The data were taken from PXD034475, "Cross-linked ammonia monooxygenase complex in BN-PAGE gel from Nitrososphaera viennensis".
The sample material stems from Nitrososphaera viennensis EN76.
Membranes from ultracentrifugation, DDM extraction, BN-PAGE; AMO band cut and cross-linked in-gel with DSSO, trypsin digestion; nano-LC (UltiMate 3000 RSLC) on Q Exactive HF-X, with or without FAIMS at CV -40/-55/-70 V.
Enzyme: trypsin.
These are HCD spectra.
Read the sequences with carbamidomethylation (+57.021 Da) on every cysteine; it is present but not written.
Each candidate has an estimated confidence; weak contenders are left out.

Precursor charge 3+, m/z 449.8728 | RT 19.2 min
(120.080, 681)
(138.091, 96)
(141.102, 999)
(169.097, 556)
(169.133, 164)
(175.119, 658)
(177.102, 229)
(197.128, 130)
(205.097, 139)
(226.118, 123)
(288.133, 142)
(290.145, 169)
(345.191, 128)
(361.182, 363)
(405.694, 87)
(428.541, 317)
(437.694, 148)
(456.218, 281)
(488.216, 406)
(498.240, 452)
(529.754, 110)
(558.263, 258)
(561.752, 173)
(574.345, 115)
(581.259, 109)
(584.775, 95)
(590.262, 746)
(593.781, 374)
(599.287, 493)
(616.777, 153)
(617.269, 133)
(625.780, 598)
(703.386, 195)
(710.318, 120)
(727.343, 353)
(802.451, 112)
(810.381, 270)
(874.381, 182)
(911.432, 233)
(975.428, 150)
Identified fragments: {"y1": 175.119, "y2": 290.145, "y3": 361.182, "y4": 498.240, "y5": 599.287, "y6": 727.343, "y7": 874.381, "y7++": 437.694, "y8": 975.428, "y8++": 488.216, "y9++": 561.752, "y10++": 590.262, "y11++": 625.780, "b2": 169.097, "b3": 226.118, "y6-NH3": 710.318, "y7-CH4SO": 810.381, "y7-CH4SO++": 405.694, "y8-CH4SO": 911.432, "y9-CH4SO++": 529.754, "y10-CH4SO++": 558.263, "y10-H2O++": 581.259, "y11-CH4SO++": 593.781, "y11-H2O++": 616.777, "y11-NH3++": 617.269, "b5-H2O": 456.218, "a2": 141.102, "p-CH4SO+++": 428.541, "internal GF-CO": 177.102, "internal GF": 205.097, "F immonium": 120.080}
ID: PAGFTM[Oxidation]QTHADR
Match confidence: confident, 99%
Lower-ranked matches: none
PTMs: oxidation on M6 | Monoisotopic mass: 1346.6037 Da | Backbone bonds with an ion: 11 of 11 | Protein: 4Fe-4S ferredoxin iron-sulfur binding domain protein (NVIE_000360, A0A060HBR3) | Residues: 42-53 | Species: Nitrososphaera viennensis | Residues the ladder does not order: none